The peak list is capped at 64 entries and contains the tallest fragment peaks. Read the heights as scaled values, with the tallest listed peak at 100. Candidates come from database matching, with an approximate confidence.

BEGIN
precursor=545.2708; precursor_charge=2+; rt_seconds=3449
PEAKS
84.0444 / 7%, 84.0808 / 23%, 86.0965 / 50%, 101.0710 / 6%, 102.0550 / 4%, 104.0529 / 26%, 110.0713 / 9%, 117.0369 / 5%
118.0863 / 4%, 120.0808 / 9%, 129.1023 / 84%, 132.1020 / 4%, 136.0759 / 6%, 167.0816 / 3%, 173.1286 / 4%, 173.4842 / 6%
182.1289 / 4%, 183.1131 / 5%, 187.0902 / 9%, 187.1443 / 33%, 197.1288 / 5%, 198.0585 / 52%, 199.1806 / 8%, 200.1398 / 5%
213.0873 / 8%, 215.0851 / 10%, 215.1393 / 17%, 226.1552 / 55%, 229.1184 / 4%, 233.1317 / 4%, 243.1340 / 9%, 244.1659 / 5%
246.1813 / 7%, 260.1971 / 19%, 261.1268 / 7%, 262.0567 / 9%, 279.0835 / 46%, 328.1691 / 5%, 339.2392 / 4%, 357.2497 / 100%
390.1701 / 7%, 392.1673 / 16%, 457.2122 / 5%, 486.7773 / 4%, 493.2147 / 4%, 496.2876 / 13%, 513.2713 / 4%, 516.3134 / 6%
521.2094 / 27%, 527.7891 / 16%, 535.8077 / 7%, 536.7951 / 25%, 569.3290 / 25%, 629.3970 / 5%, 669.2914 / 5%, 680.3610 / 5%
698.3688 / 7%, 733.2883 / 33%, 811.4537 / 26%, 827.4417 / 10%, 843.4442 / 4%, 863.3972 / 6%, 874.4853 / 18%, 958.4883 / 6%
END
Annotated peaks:
- 357.2497: y3
- 226.1552: int. PK
- 86.0965: L/I immonium
- 279.0835: b2
- 733.2883: b6
- 521.2094: b4
- 811.4537: y7
- 104.0529: M immonium
- 569.3290: y5
- 84.0808: K-NH3 immonium
- 260.1971: y2
- 215.1393: int. LE-CO
- 392.1673: b3
- 215.0851: b2-CH4SO
- 243.1340: int. LE
- 213.0873: int. PD
- 84.0444: E-H2O immonium
- 261.1268: int. M[Oxidation]L
- 390.1701: int. M[Oxidation]LE
- 698.3688: y6
- 958.4883: y8
- 457.2122: b4-CH4SO
- 669.2914: b6-CH4SO
- 680.3610: y6-H2O
- 328.1691: b3-CH4SO
- 493.2147: a4
- 132.1020: y1
- 339.2392: y3-H2O
- 102.0550: E immonium
- 513.2713: parent-CH4SO++
- 233.1317: int. M[Oxidation]L-CO
Assignment: MM[Oxidation]LEPDPKL
Reliability: good, 90%
Also possible: M[Oxidation]MLEPDPKL [speculative, 10%]
The doubt is over which residue is modified.
Modifications: oxidation on M2 | Chemical formula: C47H80N10O15S2 | Explained intensity: 59% | Protein: Membrane-associated tyrosine- and threonine-specific cdc2-inhibitory kinase (PKMYT1, Q99640) | Position in protein: 338-346 | Observed mass: 1088.527 Da

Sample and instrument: Sample: Homo sapiens. The sample: run type: fraction series; strain: SK-N-MC expressing HLA-A*02:01; material: cells; health: Ewing sarcoma; treatment: interferon gamma; dose: 100 IU/mL; time: 24 h; extract: HLA class I peptides (bb7.2 immunoprecipitation); fraction: 1. Undigested sample; no protease applied. Instrument = Orbitrap Fusion; fragmentation = HCD.